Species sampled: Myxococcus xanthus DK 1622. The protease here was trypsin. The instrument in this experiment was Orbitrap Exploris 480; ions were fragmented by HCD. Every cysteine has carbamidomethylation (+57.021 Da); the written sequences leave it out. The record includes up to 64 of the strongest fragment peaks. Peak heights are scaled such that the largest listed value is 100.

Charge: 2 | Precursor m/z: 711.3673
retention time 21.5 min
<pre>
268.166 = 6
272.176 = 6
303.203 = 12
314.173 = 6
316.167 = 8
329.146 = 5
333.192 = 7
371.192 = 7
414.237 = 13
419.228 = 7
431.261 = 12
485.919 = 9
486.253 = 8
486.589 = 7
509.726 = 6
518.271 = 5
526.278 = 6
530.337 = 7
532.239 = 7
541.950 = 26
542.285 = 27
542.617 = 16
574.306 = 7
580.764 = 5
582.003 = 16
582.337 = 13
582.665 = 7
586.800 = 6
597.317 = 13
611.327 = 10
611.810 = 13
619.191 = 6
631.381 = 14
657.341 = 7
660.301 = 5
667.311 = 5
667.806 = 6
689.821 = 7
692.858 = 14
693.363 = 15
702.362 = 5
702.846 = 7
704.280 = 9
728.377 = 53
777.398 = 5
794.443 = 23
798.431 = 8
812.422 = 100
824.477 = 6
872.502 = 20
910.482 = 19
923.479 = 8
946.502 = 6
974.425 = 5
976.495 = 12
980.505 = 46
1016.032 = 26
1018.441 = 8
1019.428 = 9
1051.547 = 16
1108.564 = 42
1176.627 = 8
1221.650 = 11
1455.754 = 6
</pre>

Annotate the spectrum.
303.203 [y3+] | 431.261 [y4+] | 530.337 [y5+] | 631.381 [y6+] | 794.443 [y7+] | 923.479 [y8+] | 980.505 [y9+] | 1051.547 [y10+] | 526.278 [y10++] | 1108.564 [y11+] | 1221.650 [y12+] | 611.327 [y12++] | 314.173 [b3+] | 371.192 [b4+] | 414.237 [y4-NH3+] | 702.362 [precursor-H2O++] | 702.846 [precursor-NH3++]

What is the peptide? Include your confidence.
AELGAGEYTVQVGK
Confidence: 0.99

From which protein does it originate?
Tyrosine--tRNA ligase (tyrS, Q1D838), residues 398 to 411.

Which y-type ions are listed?
y3, y4, y5, y6, y7, y8, y9, y10, y11 and y12.